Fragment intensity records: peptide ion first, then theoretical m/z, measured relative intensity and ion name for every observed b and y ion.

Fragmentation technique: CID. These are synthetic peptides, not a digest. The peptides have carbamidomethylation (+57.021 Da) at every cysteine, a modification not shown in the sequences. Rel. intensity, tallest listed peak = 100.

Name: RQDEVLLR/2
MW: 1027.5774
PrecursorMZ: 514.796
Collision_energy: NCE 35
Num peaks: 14
175.119 27 y1
285.167 7 b2
288.203 4 y2
400.194 81 b3
401.287 20 y3
427.740 4 b7++
500.355 42 y4
529.237 28 b4
628.305 27 b5
629.398 100 y5
741.389 52 b6
744.425 22 y6
854.473 74 b7
872.484 30 y7

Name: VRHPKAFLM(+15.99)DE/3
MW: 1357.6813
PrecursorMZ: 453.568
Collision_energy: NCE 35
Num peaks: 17
148.060 6 y1
197.121 1 b3++
245.648 2 b4++
256.177 3 b2
263.087 33 y2
309.695 4 b5++
345.214 16 b6++
393.236 16 b3
410.123 8 y3
418.748 6 b7++
435.207 4 y7++
475.290 21 b8++
483.734 9 y8++
523.207 3 y4
548.808 100 b9++
552.263 1 y9++
606.321 60 b10++

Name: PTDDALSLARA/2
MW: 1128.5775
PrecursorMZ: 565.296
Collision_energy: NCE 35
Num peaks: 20
199.108 8 b2
246.156 7 y2
314.135 12 b3
315.700 2 y6++
317.193 12 y3
429.162 27 b4
430.277 22 y4
500.199 100 b5
516.770 4 y10++
517.309 67 y5
520.772 57 b10++
613.283 20 b6
630.393 42 y6
700.315 6 b7
701.430 33 y7
813.399 4 b8
816.457 17 y8
884.436 10 b9
931.484 52 y9
1032.532 19 y10

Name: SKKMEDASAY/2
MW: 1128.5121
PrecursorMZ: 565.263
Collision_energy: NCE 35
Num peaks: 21
182.081 22 y1
216.134 12 b2
253.118 21 y2
340.150 6 y3
344.229 4 b3
395.692 14 b7++
411.187 8 y4
439.208 14 b8++
457.700 21 y8++
474.726 100 b9++
475.270 47 b4
521.747 7 y9++
526.214 6 y5
604.312 26 b5
655.257 5 y6
719.339 40 b6
786.297 6 y7
790.376 45 b7
877.408 43 b8
914.392 34 y8
948.445 47 b9

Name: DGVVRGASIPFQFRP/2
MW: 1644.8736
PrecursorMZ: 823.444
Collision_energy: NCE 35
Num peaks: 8
527.294 1 b5
694.367 1 y5
742.384 1 b8
765.912 100 b14++
791.420 8 y6
855.468 5 b9
991.536 2 y8
1119.595 6 y10

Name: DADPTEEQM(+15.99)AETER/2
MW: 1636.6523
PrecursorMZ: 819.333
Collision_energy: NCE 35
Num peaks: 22
304.162 2 y2
405.209 12 y3
500.199 2 b5
534.252 8 y4
605.289 10 y5
629.241 9 b6
668.788 100 y11++
726.301 29 y12++
752.324 8 y6
758.284 10 b7
761.820 2 y13++
880.383 12 y7
886.342 4 b8
1009.425 19 y8
1033.378 6 b9
1104.415 5 b10
1138.468 6 y9
1233.458 10 b11
1239.516 2 y10
1334.505 1 b12
1336.568 4 y11
1463.548 3 b13